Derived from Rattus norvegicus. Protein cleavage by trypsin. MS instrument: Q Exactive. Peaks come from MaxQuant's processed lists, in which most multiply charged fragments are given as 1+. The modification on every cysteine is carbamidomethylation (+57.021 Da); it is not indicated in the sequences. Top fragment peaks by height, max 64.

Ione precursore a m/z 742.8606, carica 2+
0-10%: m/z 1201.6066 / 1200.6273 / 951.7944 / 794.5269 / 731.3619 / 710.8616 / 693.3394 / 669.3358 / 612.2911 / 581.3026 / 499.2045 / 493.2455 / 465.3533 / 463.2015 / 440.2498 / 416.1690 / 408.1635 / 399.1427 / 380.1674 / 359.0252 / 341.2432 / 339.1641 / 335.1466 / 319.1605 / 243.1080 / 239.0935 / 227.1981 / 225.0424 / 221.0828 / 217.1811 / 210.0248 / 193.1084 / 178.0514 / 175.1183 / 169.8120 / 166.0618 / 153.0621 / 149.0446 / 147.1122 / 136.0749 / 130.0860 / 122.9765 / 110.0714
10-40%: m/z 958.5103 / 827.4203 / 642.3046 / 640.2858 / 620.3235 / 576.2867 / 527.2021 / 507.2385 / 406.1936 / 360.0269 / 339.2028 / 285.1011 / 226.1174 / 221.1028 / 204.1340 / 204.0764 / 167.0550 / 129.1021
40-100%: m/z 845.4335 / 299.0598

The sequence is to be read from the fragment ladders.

Since the precursor at m/z 742.8606 has charge 2+, its neutral mass is 1483.707 Da.

The y ladder begins at 19.018 (water plus a proton) and is read from the C-terminus:
y1 147.1122: +128.0944 = K
y2 204.1340: +57.0218 = G
y3 319.1605: +115.0265 = D
y4 406.1936: +87.0331 = S
y5 507.2385: +101.0449 = T
y6 620.3235: +113.0850 = L/I
y8 845.4335: +225.1100 = possibly P + Q
y9 958.5103: +113.0768 = L/I
y11 1200.6273: +242.1170 = possibly E + L/I, or N + Q
Whole peptide (MH+) minus the last y ion: 284.09 = possibly H + M(+15.99)

Starting from a proton (1.007), the b series reads from the N-terminus:
b2 285.1011: +284.0938 = possibly H + M(+15.99)
b3 399.1427: +114.0416 = N
b4 527.2021: +128.0594 = Q
b5 640.2858: +113.0837 = L/I

That gives <284.0938>NQL<225.1100>LTSDGK; these steps do not settle the rest. L is written for L/I.

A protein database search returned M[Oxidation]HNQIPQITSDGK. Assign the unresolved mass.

- M[Oxidation]H: calculated 284.094, observed 284.0938
- PQ: calculated 225.111, observed 225.1100
Calculated mass 1483.709 Da; observed 1483.707 Da.

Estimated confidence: very strong
Peak identities: 110.0714: H immonium, 129.1021: y1-H2O, 130.0860: y1-NH3, 147.1122: y1, 204.1340: y2, 221.1028: b2-CH4SO, 226.1174: PQ internal, 243.1080: NQ internal, 285.1011: b2, 319.1605: y3, 335.1466: b3-CH4SO, 339.2028: QIP internal, 380.1674: HNQ internal, 399.1427: b3, 406.1936: y4, 440.2498: PQIT internal, 463.2015: b4-CH4SO, 499.2045: a4, 507.2385: y5, 527.2021: b4, 576.2867: b5-CH4SO, 612.2911: a5, 620.3235: y6, 640.2858: b5, 642.3046: PQITSD internal, 669.3358: y12++, 710.8616: parent-CH4SO++, 731.3619: y7-NH3, 827.4203: y8-H2O, 845.4335: y8, 958.5103: y9, 1200.6273: y11